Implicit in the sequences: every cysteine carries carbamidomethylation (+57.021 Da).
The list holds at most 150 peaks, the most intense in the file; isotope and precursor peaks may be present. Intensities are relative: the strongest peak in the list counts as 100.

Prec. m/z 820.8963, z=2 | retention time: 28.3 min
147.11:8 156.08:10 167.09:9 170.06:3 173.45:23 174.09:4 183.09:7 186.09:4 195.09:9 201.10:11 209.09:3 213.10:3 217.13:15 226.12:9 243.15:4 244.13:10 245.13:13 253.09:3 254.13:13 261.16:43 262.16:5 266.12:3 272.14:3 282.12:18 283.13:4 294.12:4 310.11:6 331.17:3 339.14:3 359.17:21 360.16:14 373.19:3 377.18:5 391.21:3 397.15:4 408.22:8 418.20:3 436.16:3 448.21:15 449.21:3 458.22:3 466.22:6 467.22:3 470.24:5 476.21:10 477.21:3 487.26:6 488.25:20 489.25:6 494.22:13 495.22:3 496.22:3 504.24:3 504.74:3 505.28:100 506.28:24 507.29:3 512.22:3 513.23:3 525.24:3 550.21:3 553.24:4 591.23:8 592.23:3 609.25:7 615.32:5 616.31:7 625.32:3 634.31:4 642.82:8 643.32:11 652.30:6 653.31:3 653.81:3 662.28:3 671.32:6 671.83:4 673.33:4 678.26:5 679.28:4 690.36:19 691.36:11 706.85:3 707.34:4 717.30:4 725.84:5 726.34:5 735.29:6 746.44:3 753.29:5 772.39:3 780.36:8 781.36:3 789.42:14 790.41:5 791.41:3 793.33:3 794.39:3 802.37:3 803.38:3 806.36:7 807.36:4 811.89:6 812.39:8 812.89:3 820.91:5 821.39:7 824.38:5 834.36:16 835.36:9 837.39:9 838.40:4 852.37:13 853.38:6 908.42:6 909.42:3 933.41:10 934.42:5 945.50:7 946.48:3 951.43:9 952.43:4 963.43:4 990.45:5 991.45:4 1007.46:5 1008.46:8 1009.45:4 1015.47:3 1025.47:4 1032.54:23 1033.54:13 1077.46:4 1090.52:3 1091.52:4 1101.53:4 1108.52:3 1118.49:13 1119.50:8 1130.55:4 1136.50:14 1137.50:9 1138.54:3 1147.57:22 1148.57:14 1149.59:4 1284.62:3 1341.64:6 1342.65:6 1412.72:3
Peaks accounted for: y1 at 147.11 | int(GH-CO) at 167.09 | int(GQ) at 186.09 | int(GH) at 195.09 | int(PF-CO) at 217.13 | y2-NH3 at 244.13 | int(PF) at 245.13 | y2 at 261.16 | y2 13C at 262.16 | int(AGH) at 266.12 | int(PFN) at 359.17 | y3 at 408.22 | y4-H2O at 487.26 | y4-NH3 at 488.25 | y4-NH3 13C at 489.25 | b10-NH3^2 at 496.22 | y4 at 505.28 | y4 13C at 506.28 | y4 13C2 at 507.29 | b5-H2O at 591.23 | b5-H2O 13C at 592.23 | b5 at 609.25 | y5-NH3 at 616.31 | y6-NH3 at 673.33 | b6-H2O at 678.26 | y6 at 690.36 | y6 13C at 691.36 | b7-H2O at 735.29 | b7 at 753.29 | y7-NH3 at 772.39 | y7 at 789.42 | prec-H2O^2 at 811.89 | prec-NH3^2 at 812.39 | prec-NH3^2 13C at 812.89 | b8-H2O at 834.36 | b8-H2O 13C at 835.36 | b8 at 852.37 | b9-H2O at 933.41 | b9-H2O 13C at 934.42 | y9 at 945.50 | b9 at 951.43 | b10-H2O at 990.45 | b10-H2O 13C at 991.45 | b10 at 1008.46 | y10 at 1032.54 | y10 13C at 1033.54 | a11 at 1108.52 | b11-H2O at 1118.49 | b11-H2O 13C at 1119.50 | b11 at 1136.50 | b11 13C at 1137.50
Best match: [Carbamyl]-WAGHNSGVVGQPFNK
Assignment confidence: 0.90
Molecular formula: C73H105N23O21
Calculated mass: 1639.7855 Da
Explained intensity: 53%
Bonds covered: 10 of 14
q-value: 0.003
Source protein: Major outer membrane protein (HMPREF0397_1003, D5RCR8)

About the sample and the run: The biological source of the sample is Fusobacterium nucleatum subsp. nucleatum ATCC 23726. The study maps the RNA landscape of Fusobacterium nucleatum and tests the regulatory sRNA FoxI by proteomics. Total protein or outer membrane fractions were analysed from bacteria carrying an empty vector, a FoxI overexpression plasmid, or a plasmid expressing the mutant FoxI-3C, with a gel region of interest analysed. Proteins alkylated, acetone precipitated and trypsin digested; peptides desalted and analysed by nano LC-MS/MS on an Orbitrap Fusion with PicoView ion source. Experimental condition: strain: ATCC 23726. Proteins were proteolysed with trypsin. For these measurements the instrument was Orbitrap Fusion and fragmentation was done by HCD.